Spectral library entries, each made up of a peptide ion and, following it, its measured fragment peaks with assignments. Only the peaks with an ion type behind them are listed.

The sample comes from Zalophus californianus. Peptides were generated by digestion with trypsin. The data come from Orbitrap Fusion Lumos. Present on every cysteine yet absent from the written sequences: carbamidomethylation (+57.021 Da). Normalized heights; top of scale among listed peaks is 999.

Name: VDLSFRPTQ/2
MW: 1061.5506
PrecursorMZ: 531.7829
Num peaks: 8
120.081 170 imm F
187.108 296 a2
215.104 302 b2
345.178 145 y3
648.351 354 y5
717.375 165 y6-H2O
735.382 999 y6
963.494 443 y8
Certainty: high

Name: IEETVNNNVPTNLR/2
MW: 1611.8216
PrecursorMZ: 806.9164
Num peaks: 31
173.129 34 int TV-CO
175.119 118 y1
183.113 26 int TV-H2O
201.125 35 int TV
214.118 27 int VN
215.139 193 a2
229.094 51 int NN
243.134 309 b2
259.093 42 int EE
288.204 54 y2
342.130 102 int EET-H2O
343.138 58 int NNN
360.139 57 int EET
372.178 75 b3
385.223 33 y3-NH3
402.247 32 y3
426.235 35 int PTNL
455.215 106 b4-H2O
473.228 51 b4
503.293 51 y4
583.322 164 y5-NH3
600.349 999 y5
699.418 189 y6
813.461 171 y7
927.505 231 y8
1024.521 151 y9-NH3
1041.549 614 y9
1140.616 198 y10
1241.670 130 y11
1353.686 43 y12-NH3
1370.710 75 y12
Certainty: high